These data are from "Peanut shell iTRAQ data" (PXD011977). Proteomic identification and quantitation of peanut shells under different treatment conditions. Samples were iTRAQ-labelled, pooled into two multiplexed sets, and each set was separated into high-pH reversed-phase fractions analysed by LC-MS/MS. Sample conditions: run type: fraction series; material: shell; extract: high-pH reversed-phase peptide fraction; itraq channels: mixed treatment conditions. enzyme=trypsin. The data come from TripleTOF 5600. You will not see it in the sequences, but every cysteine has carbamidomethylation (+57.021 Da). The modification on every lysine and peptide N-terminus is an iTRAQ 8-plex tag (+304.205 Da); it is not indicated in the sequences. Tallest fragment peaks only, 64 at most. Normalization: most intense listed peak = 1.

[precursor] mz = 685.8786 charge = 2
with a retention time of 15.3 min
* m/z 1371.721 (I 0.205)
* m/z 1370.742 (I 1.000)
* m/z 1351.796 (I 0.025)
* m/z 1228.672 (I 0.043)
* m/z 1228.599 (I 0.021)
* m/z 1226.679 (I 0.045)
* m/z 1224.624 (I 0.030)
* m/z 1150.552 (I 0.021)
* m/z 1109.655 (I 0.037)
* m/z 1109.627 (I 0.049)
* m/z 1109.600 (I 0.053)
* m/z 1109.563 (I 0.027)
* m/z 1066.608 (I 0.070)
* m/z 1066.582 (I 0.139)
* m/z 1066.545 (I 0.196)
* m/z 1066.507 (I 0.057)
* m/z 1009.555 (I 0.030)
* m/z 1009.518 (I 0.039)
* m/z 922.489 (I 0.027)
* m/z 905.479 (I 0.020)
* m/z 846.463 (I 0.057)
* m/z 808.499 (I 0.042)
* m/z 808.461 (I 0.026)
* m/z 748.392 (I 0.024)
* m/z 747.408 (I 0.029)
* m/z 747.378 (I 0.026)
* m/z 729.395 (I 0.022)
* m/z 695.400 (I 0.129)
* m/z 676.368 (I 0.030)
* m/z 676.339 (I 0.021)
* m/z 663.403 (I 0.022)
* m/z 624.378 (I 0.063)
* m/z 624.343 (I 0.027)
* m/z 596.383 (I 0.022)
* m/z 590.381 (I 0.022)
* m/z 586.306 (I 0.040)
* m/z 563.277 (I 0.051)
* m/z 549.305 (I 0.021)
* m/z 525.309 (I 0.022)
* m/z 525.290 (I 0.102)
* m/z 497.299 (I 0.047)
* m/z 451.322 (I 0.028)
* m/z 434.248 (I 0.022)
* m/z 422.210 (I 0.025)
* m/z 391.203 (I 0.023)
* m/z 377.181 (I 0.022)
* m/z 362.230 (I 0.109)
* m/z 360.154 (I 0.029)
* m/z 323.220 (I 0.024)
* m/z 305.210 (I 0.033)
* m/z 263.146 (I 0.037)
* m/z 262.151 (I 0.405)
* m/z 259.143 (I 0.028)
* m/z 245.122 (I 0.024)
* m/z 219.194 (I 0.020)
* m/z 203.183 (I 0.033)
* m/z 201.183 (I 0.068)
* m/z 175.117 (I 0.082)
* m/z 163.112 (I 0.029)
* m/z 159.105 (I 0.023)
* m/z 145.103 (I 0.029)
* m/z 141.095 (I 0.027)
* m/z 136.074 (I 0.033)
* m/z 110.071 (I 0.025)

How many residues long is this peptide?
10 residues in total.

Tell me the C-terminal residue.
R (arginine).

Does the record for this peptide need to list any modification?
No modification to report.

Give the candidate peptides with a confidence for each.
GYVAISVDSR
Conf.: confident

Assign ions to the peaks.
136.074 -> imm(Y), 175.117 -> y1, 245.122 -> y2-NH3, 262.151 -> y2, 305.210 -> intact tag, 360.154 -> y3-NH3, 362.230 -> b1, 377.181 -> y3, 497.299 -> a2, 525.290 -> b2, 563.277 -> y5, 596.383 -> a3, 624.378 -> b3, 676.368 -> y6, 695.400 -> b4, 729.395 -> y7-H2O, 747.408 -> y7, 808.499 -> b5, 846.463 -> y8, 1009.518 -> y9, 1109.627 -> b8

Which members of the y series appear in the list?
y1, y2, y3, y5, y6, y7, y8 and y9.

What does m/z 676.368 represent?
The peak at m/z 676.368 comes from y6, that is, the last 6 residues (ISVDSR), charge 1+.

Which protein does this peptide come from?
Peptidase S9 prolyl oligopeptidase catalytic domain-containing protein (Ahy_A10g048149, A0A445B4E2), residues 213 to 222; number of other genes with the same peptide: 1.

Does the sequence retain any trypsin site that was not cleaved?
There are none.